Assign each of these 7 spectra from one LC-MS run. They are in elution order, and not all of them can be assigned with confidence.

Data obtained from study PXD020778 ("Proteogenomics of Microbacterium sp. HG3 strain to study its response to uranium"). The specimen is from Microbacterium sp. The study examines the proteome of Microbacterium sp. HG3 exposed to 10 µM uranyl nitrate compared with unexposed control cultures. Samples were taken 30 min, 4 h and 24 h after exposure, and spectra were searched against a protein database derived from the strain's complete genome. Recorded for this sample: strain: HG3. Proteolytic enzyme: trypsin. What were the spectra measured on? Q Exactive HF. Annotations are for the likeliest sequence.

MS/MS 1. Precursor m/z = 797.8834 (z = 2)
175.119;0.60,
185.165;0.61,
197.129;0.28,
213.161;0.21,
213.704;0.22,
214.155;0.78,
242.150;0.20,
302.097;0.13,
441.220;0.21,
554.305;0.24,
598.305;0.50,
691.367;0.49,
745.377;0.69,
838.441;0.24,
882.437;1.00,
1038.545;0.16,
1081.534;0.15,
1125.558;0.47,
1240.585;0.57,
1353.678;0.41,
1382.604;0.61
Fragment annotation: y1 +R 175.119; y3 +HE 441.220; y4 +L 554.305; y5 +H 691.367; y6 +F 838.441; y8 +NE 1081.534; y11 +DDA 1382.604; b2 +LV 213.161; a2 185.165; internal DDA 302.097
Putative peptide: LVDDANEFHLHER (99%)
Order not fixed by the main ion series: L1-V2, D3-A5, N6-E7, H11-E12
Probable second peptide in the scan: QLLDSGVHFGHQTR/2 at m/z 797.91, with b2 242.150; y5 598.305; y6 745.377; y7 882.437; y10 1125.558; y11 1240.585; y12 1353.678

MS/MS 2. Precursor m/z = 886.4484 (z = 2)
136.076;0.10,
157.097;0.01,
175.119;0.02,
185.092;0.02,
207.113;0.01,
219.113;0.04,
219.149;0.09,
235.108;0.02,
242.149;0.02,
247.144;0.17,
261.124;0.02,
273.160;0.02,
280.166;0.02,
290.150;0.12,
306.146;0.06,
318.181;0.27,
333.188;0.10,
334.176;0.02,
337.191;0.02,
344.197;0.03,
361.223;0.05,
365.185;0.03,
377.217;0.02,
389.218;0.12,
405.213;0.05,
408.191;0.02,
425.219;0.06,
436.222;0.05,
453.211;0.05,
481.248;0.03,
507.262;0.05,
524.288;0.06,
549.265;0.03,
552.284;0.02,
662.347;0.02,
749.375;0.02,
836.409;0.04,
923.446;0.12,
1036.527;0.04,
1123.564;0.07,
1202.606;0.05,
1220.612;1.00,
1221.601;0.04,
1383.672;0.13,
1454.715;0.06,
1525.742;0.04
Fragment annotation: y1 +R 175.119; y3 +AS 333.188; y5 +TD 549.265; y6 +I 662.347; y7 +S 749.375; y8 +S 836.409; y9 +S 923.446; y10 +L 1036.527; y11 +S 1123.564; y12 +P 1220.612; y13 +Y 1383.672; y14 +A 1454.715; y15 +A 1525.742; b2 +VF 247.144; b3 +A 318.181; b4 +A 389.218; b5 +Y 552.284; y12-H2O 1202.606; a2 219.149; a4 361.223; a5 524.288; internal PS-CO 157.097; internal PS 185.092; internal AY-CO 207.113; internal FA 219.113; internal AY 235.108; internal YP 261.124; internal FAA 290.150; internal AAY 306.146; internal FAAY 453.211; imm. Y 136.076
Putative peptide: VFAAYPSLSSSITDASR (99%)
Order not fixed by the main ion series: V1-F2, T13-D14, A15-S16

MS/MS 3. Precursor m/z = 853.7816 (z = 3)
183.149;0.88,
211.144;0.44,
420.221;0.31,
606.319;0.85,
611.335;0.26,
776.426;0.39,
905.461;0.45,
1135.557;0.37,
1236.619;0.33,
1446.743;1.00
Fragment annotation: y4 420.221; y6 +SV 606.319; y8 +GL 776.426; y9 +E 905.461; y11 +TE 1135.557; y12 +T 1236.619; y14 +PI 1446.743; internal PI-CO 183.149; internal PI 211.144
Putative peptide: AASAAITGASVGGVPITTEEGLSVGSTR (90%)
Order not fixed by the main ion series: A1-V14, P15-I16, T18-E19, G21-L22, S23-V24, G25-R28

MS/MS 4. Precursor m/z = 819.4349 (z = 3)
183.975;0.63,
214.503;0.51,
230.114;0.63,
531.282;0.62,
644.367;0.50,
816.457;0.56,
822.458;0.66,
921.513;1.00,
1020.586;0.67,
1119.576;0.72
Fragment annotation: y5 531.282; y6 +I 644.367; y8 +AT 816.457; y11 +DST 1119.576; b8 822.458; b9 +V 921.513; b10 +V 1020.586
Putative peptide: RPAAPLTDVVVM(ox)ADSTATIADVAR (90%)
Order not fixed by the main ion series: R1-D8, V11-A13, D14-T16, A17-T18, A20-R24

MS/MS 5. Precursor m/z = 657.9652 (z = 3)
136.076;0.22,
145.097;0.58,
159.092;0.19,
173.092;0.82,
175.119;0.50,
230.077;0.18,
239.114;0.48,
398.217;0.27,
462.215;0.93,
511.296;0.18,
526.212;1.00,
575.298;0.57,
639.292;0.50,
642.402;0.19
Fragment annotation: y1 +R 175.119; y4 +GM(ox)M(ox) 526.212; y5 +L 639.292; b2 +TA 173.092; y4-CH4SO 462.215; y5-CH4SO 575.298; a2 145.097; internal ND 230.077
Putative peptide: TAVDGINDMSESLLGM(ox)M(ox)R (60%) or anything else (40%)

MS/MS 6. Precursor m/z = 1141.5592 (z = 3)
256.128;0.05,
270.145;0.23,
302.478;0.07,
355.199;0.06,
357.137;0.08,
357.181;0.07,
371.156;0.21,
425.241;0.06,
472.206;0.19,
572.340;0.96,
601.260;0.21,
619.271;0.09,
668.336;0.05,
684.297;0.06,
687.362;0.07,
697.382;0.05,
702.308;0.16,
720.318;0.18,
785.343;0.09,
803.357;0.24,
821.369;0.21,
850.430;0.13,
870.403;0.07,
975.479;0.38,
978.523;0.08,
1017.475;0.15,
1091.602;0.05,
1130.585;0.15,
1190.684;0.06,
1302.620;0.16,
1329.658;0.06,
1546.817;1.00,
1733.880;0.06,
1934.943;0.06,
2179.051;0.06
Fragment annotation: y5 572.340; y6 +D 687.362; y7 +Y 850.430; y8 +K 978.523; y9 +L 1091.602; y10 +V 1190.684; y14 1546.817; y18 1934.943; b3 +TPA 270.145; b4 +S 357.181; b5 +D 472.206; b6 +F 619.271; b7 +T 720.318; b8 +T 821.369; b10 +PV 1017.475; b11 +I 1130.585; b13 +DG 1302.620; b6-H2O 601.260; b7-H2O 702.308; b8-H2O 803.357; internal PAS 256.128; internal PEK 355.199; internal PASD 371.156; internal PVID 425.241; internal PVIDGW 668.336
Putative peptide: TPASDFTTPVIDGWSDSVPGSDVLKYDPEKAK (98%)
Order not fixed by the main ion series: T1-A3, P9-V10, D12-G13, S15-V18, P19-D22, P28-K32

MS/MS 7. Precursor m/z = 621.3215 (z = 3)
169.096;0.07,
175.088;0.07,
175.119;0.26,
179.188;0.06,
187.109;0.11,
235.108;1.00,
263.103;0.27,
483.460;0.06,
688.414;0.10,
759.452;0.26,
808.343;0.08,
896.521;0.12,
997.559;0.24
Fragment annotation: y1 +R 175.119; y6 688.414; y7 +A 759.452; y8 +H 896.521; y9 +T 997.559; b2 +DF 263.103; a2 235.108; internal SV-H2O 169.096; internal SV 187.109
Putative peptide: DFTSVDTVTHALMVAVR (90%)
Order not fixed by the main ion series: D1-F2, T3-V8, L12-V16